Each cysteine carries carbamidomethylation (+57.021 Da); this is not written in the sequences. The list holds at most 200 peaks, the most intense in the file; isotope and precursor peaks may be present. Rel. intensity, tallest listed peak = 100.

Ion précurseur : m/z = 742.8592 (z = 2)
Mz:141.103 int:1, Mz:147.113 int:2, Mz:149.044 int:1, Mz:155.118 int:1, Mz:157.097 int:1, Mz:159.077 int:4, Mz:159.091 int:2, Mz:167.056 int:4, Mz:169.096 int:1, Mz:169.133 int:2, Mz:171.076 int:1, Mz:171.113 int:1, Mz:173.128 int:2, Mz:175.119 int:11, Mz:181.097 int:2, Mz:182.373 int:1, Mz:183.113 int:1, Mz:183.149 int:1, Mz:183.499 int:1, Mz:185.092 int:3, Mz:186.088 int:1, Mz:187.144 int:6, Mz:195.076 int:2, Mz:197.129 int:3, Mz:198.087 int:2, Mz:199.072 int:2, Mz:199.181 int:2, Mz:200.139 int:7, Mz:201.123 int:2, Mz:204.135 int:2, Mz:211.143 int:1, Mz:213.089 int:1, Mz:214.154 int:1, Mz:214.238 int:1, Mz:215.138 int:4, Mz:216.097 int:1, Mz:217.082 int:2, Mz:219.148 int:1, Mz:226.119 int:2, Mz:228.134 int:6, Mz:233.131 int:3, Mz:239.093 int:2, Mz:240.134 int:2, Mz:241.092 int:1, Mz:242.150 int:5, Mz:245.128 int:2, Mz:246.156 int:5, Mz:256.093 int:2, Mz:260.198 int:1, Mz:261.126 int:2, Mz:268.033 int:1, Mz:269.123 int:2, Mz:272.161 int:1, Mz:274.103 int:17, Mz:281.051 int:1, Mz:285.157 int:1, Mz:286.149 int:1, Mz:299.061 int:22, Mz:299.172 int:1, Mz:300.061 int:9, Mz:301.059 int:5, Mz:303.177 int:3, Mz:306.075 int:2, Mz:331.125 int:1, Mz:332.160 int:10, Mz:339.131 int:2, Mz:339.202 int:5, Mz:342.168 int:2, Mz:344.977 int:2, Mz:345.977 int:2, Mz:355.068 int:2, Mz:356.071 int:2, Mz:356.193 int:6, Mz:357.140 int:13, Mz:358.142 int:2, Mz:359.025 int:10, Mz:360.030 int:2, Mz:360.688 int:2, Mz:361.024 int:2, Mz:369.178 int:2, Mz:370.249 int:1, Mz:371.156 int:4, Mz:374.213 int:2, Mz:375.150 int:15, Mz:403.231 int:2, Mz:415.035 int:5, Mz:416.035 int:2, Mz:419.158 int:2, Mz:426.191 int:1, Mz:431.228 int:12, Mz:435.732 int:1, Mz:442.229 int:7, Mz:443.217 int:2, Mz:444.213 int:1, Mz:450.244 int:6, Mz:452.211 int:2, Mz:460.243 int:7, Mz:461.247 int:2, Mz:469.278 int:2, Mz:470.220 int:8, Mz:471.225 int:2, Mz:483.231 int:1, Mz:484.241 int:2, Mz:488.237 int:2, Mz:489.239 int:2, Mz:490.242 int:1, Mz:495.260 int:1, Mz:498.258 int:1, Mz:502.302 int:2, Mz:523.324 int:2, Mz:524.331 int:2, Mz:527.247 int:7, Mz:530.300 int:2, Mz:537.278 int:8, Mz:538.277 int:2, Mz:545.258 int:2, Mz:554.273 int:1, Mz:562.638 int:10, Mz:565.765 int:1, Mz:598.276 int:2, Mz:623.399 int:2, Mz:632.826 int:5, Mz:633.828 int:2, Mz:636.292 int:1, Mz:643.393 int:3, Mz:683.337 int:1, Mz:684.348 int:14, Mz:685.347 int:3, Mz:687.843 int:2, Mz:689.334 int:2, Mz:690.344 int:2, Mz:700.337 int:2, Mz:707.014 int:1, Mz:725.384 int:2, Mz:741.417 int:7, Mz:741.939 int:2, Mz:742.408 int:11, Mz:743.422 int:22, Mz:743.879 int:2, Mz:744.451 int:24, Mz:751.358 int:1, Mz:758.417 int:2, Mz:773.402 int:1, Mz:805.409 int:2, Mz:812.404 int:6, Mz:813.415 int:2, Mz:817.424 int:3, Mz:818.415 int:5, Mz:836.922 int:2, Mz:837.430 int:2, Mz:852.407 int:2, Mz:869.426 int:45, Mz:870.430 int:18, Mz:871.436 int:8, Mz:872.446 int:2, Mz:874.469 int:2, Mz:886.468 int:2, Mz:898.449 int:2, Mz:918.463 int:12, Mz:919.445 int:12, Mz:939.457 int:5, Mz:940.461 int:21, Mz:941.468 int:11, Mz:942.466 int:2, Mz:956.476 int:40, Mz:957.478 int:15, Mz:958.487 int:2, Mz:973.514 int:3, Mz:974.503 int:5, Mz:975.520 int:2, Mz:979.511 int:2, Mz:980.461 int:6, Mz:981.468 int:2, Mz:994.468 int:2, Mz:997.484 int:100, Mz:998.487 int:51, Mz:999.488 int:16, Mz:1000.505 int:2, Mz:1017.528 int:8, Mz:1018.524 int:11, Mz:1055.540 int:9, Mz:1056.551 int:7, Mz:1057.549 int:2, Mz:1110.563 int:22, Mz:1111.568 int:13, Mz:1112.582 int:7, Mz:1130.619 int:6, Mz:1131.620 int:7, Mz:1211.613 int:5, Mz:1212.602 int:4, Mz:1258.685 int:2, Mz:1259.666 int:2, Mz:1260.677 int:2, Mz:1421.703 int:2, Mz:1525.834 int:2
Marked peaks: b2 (159.077), internal-LG (171.113), y1 (175.119), internal-GQ (186.088), internal-TL-CO (187.144), internal-TL-H2O (197.129), internal-DT-H2O (199.072), internal-TL (215.138), internal-DT (217.082), internal-LGA (242.150), b3-H2O (256.093), internal-TLG (272.161), b3 (274.103), y2-NH3 (286.149), internal-LGAG (299.172), y2 (303.177), b4-H2O (357.140), b4-H2O 13C (358.142), b4 (375.150), y3 (450.244), a5 (460.243), a5 13C (461.247), b5-H2O (470.220), b5-H2O 13C (471.225), b5 (488.237), b6-H2O (527.247), y4 (537.278), y4 13C (538.277), b6 (545.258), b7-H2O (598.276), y13-H2O++ (683.337), y5 (684.348), y5 13C (685.347), y6 (812.404), y6 13C (813.415), y7-NH3 (852.407), y7 (869.426), y7 13C (870.430), y7 13C2 (871.436), y7 13C3 (872.446), y8 (940.461), y8 13C (941.468), y8 13C2 (942.466), y9-NH3 (980.461), y9-NH3 13C (981.468), y9 (997.484), y9 13C (998.487), y9 13C2 (999.488), y10 (1110.563), y10 13C (1111.568), y11 (1211.613)
Peptide: TGDTLGAGQFSFQR
ID confidence: almost certain
Error: -1.2 ppm
Explained intensity: 48%
From protein: Sec1 family domain-containing protein 1 (SCFD1, Q8WVM8)
Residues: 242-255
Precursor neutral mass: 1483.704 Da
Order not shown by the fragments: T1-G2

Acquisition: The sample was obtained from Homo sapiens. Conditions of this sample: strain: NB4; material: cells; medium: RPMI-1640; method: label-free nanoLC-MS/MS, Q Exactive, Top10 HCD. Fragmentation was carried out by HCD.